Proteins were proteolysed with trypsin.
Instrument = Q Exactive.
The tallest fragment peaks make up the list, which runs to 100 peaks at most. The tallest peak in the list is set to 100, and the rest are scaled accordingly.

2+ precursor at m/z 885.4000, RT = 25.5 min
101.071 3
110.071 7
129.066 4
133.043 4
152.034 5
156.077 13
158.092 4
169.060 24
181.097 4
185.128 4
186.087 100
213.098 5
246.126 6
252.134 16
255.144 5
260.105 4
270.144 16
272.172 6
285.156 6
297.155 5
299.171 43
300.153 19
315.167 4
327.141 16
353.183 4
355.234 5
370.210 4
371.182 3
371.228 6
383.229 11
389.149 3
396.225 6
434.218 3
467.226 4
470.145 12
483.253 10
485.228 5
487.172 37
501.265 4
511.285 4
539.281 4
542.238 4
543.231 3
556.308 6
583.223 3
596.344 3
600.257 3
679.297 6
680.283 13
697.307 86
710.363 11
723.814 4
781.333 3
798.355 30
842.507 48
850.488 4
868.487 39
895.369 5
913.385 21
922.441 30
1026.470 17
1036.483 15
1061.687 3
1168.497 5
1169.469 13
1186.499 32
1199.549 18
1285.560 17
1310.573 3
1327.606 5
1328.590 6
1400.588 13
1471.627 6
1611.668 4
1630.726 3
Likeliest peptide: GQLADVC(cam)LDTPLC(cam)NGH
Estimated probability: 0.99
Modifications: carbamidomethylation on C7 and carbamidomethylation on C13
Precursor mass error: -1.0 ppm
Matched intensity: 62%
Backbone bonds with an ion: 14 of 15
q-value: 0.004
Residues whose order the peaks leave open: G1-Q2
What each peak is:
mz,ion
101.071,imm Q
110.071,imm H
133.043,imm C(cam)
156.077,y1
158.092,a2
169.060,b2-NH3
185.128,int LA
186.087,b2
213.098,y2
260.105,int VC(cam)
299.171,b3
300.153,int LAD
327.141,y3
353.183,b4-NH3
370.210,b4
389.149,int C(cam)LD
467.226,b5-H2O
470.145,y4-NH3
487.172,y4
542.238,int PLC(cam)NG
583.223,y5-NH3
600.257,y5
680.283,y6-NH3
697.307,y6
781.333,y7-NH3
798.355,y7
895.369,y8-H2O
913.385,y8
1026.470,y9
1168.497,y10-H2O
1169.469,y10-NH3
1186.499,y10
1285.560,y11
1400.588,y12
1471.627,y13